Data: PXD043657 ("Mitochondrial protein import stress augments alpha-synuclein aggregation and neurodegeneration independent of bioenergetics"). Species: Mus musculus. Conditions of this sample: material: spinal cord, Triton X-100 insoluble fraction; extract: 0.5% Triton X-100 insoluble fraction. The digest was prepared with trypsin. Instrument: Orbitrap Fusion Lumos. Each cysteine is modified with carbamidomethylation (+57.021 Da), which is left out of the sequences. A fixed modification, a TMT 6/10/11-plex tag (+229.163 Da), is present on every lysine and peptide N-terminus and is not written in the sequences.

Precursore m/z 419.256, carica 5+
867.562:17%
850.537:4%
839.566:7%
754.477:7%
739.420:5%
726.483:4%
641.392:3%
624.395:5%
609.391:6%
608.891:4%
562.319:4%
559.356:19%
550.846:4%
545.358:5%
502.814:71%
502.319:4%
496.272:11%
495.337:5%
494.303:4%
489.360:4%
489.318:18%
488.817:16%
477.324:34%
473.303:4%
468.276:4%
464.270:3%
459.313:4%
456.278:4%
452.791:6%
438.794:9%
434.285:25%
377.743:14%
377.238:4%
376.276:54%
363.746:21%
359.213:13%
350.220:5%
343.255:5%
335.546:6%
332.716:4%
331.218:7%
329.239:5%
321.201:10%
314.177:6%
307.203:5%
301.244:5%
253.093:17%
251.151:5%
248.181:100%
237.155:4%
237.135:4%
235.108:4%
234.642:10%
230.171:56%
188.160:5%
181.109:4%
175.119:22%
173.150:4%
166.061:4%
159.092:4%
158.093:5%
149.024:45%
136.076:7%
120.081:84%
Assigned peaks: 376.28 [y1] | 477.32 [y2] | 624.40 [y3] | 739.42 [y4] | 473.30 [b2] | 237.16 [b2++] | 641.39 [b4] | 321.20 [b4++] | 754.48 [b5] | 377.74 [b5++] | 867.56 [b6] | 434.29 [b6++] | 502.81 [b7++] | 335.55 [b7+++] | 559.36 [b8++] | 608.89 [b9++] | 459.31 [y2-H2O] | 456.28 [b2-NH3] | 850.54 [b6-NH3] | 494.30 [b7-NH3++] | 550.85 [b8-NH3++] | 726.48 [a5] | 839.57 [a6] | 237.14 [int(VH)] | 251.15 [int(LH)] | 253.09 [int(HD)] | 350.22 [int(HLV)] | 120.08 [Imm-F] | 230.17 [cleaved tag] | 609.39 [b9++ isotope]
Interpretation: SRPALLHLVHDFTK
Probability: 99%
Modifications: only the fixed ones; Molecular formula: C91[13C]8H160N24[15N]2O23; Monoisotopic mass: 2091.2359 Da; Bonds covered: 11 of 13; Protein match: Solute carrier family 12 member 2 (Slc12a2, P55012); Residues: 793-806; Termini: one end was not made by the enzyme; Stretches of unproven order: S1-R2, P3-A4